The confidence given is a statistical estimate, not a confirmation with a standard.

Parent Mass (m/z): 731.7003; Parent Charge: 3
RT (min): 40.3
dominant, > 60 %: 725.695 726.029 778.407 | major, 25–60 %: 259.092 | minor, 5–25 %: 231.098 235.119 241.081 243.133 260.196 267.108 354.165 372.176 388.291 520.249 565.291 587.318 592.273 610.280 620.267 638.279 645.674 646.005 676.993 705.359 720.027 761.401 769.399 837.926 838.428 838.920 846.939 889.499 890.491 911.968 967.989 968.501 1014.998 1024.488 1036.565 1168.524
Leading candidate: EELEHPGVEHFKEEDKLK, 0.99
Error: +1.9 ppm
Matched intensity: 81%
Species: Homo sapiens
Observed mass: 2192.079 Da
Order taken from the database: P6-E9, E13-D15, L17-K18
Assignments: 726.029 [prec-NH3+++] | 778.407 [y13++] | 725.695 [prec-H2O+++] | 259.092 [b2+] | 846.939 [y14++] | 638.279 [b5+] | 620.267 [b5-H2O+] | 769.399 [y13-H2O++] | 388.291 [y3+] | 646.005 [y16+++ 13C] | 889.499 [y7+] | 610.280 [a5+] | 231.098 [a2+] | 761.401 [y6+] | 838.428 [y14-NH3++] | 260.196 [y2+] | 267.108 [internal EH] | 1036.565 [y8+] | 241.081 [b2-H2O+] | 645.674 [y16+++] | 587.318 [y9++] | 354.165 [b3-H2O+] | 243.133 [internal EL] | 235.119 [internal HP] | 520.249 [internal PGVEH] | 837.926 [y14-H2O++] | 372.176 [b3+]

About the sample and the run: This one is from Homo sapiens. Experimental condition: strain: LoVo. The enzyme used for digestion was trypsin. Ions fragmented via HCD.